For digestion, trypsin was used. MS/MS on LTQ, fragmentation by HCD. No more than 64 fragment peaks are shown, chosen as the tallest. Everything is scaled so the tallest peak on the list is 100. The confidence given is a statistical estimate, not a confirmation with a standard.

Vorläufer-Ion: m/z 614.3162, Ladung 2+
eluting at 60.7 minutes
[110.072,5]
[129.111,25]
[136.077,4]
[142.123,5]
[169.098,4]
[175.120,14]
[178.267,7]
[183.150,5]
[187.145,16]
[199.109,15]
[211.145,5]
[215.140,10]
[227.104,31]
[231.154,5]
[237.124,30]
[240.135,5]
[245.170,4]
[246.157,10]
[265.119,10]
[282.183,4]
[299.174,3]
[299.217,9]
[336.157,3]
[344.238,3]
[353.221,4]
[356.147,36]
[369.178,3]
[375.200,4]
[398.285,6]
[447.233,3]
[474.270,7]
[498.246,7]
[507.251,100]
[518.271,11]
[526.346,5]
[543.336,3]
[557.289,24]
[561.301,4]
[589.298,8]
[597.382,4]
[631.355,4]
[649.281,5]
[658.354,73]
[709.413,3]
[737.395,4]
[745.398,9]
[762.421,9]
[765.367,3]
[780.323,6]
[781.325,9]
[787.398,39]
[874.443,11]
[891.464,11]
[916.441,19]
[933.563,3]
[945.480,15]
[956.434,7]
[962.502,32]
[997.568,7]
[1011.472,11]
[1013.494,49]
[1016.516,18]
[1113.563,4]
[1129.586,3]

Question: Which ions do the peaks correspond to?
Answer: {"y9²⁺": 507.251, "y6": 658.354, "y9": 1013.494, "y7": 787.398, "int. PEE": 356.147, "int. PE": 227.104, "y8": 916.441, "a2": 187.145, "int. TP": 199.109, "y1": 175.120, "y2": 246.157, "b2": 215.140, "y9-H2O²⁺": 498.246, "y4": 474.270, "y5": 561.301, "y3": 375.200}

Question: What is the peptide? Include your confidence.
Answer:
- LTPEEPSVEAR [99%]

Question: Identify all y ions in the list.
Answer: y1, y2, y3, y4, y5, y6, y7, y8 and y9.

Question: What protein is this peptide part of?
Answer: Bacterial type II secretion system protein (RHE_PE00157, Q2K0F0), residues 138 to 148.

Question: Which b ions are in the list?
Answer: b2.